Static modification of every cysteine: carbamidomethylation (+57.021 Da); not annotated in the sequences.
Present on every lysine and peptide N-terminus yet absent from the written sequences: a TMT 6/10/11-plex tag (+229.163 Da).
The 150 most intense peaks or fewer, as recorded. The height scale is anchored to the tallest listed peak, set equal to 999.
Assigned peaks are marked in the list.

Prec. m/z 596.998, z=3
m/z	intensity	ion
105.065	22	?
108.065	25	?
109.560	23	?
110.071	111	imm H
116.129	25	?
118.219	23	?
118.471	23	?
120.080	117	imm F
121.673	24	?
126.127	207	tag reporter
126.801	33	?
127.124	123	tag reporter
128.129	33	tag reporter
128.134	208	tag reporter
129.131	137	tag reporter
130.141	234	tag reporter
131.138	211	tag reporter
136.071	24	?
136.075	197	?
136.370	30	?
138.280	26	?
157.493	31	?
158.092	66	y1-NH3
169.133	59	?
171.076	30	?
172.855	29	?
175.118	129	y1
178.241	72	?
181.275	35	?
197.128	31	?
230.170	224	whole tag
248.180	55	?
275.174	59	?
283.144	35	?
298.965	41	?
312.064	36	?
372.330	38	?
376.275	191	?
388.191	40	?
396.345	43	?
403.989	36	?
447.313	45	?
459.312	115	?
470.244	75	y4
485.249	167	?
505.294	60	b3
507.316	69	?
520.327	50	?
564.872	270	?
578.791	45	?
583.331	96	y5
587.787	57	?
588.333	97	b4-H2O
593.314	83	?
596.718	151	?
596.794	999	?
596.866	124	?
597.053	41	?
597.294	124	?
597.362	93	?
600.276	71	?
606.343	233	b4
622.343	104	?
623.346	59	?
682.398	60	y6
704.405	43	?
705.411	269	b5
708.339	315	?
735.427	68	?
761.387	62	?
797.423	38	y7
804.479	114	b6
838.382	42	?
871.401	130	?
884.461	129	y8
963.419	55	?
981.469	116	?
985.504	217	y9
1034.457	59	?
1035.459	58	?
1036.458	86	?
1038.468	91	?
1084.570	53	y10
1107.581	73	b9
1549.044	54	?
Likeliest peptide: AGFTVVTSDVLHSAR
Confidence in the match: firm, 99%
Calculated monoisotopic mass: 1787.9733 Da
Cleavages seen: 10 of 14
From protein: Fucose kinase (FCSK, A0ABI7WAI7)
Residues: 94-108
Taxon: Felis catus
Observed mass: 1787.972 Da
Order not shown by the fragments: A1-F3, H12-A14

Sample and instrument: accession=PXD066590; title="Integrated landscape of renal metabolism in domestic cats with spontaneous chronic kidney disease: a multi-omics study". This one is from Felis catus. The protease used was trypsin. Note that the instrument was Orbitrap Fusion Lumos.